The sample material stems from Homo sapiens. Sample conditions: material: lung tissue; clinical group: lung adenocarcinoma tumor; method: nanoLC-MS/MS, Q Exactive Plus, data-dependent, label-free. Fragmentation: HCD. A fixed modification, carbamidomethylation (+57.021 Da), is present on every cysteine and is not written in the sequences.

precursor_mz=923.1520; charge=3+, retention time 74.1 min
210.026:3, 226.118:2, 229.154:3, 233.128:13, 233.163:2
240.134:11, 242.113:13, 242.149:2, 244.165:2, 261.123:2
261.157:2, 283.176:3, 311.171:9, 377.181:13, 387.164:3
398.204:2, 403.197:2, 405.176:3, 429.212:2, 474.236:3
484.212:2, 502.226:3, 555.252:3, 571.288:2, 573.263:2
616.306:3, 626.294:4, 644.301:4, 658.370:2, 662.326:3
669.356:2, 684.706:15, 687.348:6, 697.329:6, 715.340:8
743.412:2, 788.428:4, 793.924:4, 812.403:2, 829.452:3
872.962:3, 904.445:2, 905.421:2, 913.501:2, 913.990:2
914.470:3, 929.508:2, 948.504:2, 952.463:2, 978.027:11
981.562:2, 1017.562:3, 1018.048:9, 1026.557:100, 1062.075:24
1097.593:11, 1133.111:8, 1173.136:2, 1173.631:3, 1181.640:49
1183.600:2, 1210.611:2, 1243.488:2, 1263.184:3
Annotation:
658.370: y5
793.924: y13^2
829.452: y14^2
872.962: y15^2
929.508: y16^2
978.027: y17^2
1026.557: y18^2
1062.075: y19^2
1097.593: y20^2
1133.111: y21^2
1181.640: y22^2
1263.184: y23^2
242.113: b3
405.176: b4
502.226: b5
573.263: b6
644.301: b7
715.340: b8
812.403: b9
1017.562: y18-18^2
1018.048: y18-17^2
1173.136: y22-17^2
387.164: b4-18
484.212: b5-18
555.252: b6-18
626.294: b7-18
697.329: b8-18
377.181: a4
474.236: a5
616.306: a7
687.348: a8
233.128: internal PY-28
240.134: internal PAA
261.123: internal PY
311.171: internal PAAA
403.197: internal YPAA
429.212: internal PYPA
571.288: internal PYPAAA
1173.631: y22-17^2 iso1
ID: SGPYPAAAPPLSAPNYPTISRPLICR with an M+1 precursor 90%
Intensity explained: 84% | Taxon: Homo sapiens | Observed mass: 2766.434 Da (M+1 peak) | Residues whose order the peaks leave open: S1-P3, P14-R21, P22-R26